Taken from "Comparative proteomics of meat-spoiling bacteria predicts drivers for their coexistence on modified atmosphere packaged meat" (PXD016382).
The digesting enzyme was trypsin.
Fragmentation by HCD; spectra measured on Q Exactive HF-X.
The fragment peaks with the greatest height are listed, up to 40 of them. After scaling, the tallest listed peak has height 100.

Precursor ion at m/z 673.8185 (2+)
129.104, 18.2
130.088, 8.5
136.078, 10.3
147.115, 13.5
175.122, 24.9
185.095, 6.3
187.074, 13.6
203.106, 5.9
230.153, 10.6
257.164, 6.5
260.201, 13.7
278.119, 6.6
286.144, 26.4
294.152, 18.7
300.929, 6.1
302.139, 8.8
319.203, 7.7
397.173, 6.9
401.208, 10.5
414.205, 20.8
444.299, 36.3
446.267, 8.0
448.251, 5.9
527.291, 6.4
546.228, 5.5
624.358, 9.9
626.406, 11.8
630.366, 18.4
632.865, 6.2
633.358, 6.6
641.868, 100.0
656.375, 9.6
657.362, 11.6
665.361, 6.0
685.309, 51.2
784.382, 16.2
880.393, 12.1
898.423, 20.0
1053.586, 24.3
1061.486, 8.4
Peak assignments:
685.309 y6
286.144 b3
175.122 y1
898.423 y8
784.382 y7
187.074 b2
136.078 imm. Y
1061.486 y9
546.228 b5-NH3
What it could be:
* GEVYNVGGH[+15.9949]NER: 70%